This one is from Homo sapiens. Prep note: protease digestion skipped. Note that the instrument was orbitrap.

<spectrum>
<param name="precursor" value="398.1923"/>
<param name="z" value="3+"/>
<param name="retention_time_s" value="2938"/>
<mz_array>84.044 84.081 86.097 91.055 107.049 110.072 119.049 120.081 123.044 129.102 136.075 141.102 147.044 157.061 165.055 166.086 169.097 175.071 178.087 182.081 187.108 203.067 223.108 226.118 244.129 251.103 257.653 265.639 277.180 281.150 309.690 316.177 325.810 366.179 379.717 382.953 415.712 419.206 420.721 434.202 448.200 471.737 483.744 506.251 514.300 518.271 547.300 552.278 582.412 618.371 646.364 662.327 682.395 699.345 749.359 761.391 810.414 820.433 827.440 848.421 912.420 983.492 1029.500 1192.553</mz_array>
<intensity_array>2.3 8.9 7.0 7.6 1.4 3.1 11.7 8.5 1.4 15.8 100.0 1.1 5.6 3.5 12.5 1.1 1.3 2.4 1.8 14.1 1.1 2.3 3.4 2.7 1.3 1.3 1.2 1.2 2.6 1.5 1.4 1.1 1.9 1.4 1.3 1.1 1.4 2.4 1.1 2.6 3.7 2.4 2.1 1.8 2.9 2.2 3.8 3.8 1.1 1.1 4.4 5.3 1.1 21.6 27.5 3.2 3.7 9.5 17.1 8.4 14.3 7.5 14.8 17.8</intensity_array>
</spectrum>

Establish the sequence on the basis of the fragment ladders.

Since the precursor at m/z 398.1923 has charge 3+, its neutral mass is 1191.555 Da.

y ions read from the C-terminal end; the starting point is water plus a proton (19.018):
y1 182.081: +163.063 = Y
y2 281.150: +99.069 = V
y4 552.278: +271.128 = possibly D + R
y5 699.345: +147.067 = F
y6 827.440: +128.095 = K
y8 1029.500: +202.060 = possibly A + M, or C + V, or D + S
Step from the last y ion to MH+: 163.06 = Y

Here is the b series, read from the N-terminus and starting from a proton (1.007):
b2 251.103: +250.096 = possibly C + F, or S + Y
b? 912.420: +661.317 = residues not identified by this step
Whole peptide (MH+, less water) minus the last b ion: 262.13 = possibly V + Y

Across the two ladders, b 251.103 to the complement of y 1029.500: 87.03 = S
Across the two ladders, b 251.103 to the complement of y 827.440: 115.03 = D

The steps fix YSDKF{271.128}VY, where a mass stands for residues that they leave open.

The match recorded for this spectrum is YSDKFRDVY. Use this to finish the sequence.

271.128 Da is RD, whose residues add up to 271.128.
Its calculated mass is 1191.556 Da, and the precursor gives 1191.555.

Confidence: 99%
Peaks accounted for:
| m/z | ion |
|---|---|
| 182.081 | y(1) |
| 281.150 | y(2) |
| 552.278 | y(4) |
| 699.345 | y(5) |
| 827.440 | y(6) |
| 471.737 | y(7)^2+ |
| 1029.500 | y(8) |
| 251.103 | b(2) |
| 912.420 | b(7) |
| 506.251 | b(8)^2+ |
| 810.414 | y(6)-NH3 |
| 448.200 | b(7)-NH3^2+ |
| 223.108 | a(2) |
| 175.071 | int(SD-CO) |
| 203.067 | int(SD) |
| 244.129 | int(DK) |
| 419.206 | int(FRD) |
| 518.271 | int(FRDV) |
| 547.300 | int(DKFR) |
| 84.081 | imm. K-NH3 |
| 120.081 | imm. F |
| 136.075 | imm. Y |